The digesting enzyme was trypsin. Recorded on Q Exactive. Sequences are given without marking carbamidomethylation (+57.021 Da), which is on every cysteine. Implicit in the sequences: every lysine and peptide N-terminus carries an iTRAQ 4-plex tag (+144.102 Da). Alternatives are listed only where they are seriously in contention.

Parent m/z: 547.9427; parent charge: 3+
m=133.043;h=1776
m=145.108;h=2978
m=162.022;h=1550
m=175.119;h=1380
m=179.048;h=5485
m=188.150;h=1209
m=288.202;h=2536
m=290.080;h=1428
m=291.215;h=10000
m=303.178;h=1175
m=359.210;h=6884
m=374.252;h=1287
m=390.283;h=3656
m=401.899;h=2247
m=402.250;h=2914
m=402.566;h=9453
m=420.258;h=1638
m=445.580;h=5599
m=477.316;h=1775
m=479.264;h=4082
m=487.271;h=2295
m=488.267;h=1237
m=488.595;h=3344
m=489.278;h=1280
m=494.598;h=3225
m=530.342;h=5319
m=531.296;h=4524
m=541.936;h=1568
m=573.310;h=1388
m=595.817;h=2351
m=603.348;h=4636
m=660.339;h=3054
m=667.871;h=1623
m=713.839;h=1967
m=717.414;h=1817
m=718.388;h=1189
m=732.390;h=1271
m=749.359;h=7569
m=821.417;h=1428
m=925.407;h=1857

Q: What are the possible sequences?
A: ANKDTKDEEC - confident

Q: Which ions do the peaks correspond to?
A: {"imm(C(cam))": 133.043, "intact tag": 145.108, "y1": 179.048, "a1": 188.150, "y2-18": 290.080, "b4(2+)": 359.210, "int(KDT)": 489.278, "prec-18(3+)": 541.936, "b7(2+)": 603.348, "b8(2+)": 667.871, "y9(2+)": 713.839, "b4": 717.414, "b9(2+)": 732.390, "y6": 925.407}

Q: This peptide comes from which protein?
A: Septin-9 (Septin12, A0A2R8VJU7), residues 348 to 357.

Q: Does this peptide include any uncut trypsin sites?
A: The peptide has 2, after K3 and K6.

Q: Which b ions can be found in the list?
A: b4, b7, b8 and b9.

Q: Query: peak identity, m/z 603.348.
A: You are looking at b7(2+) at m/z 603.348, which corresponds to the first 7 residues (ANKDTKD), charge 2+.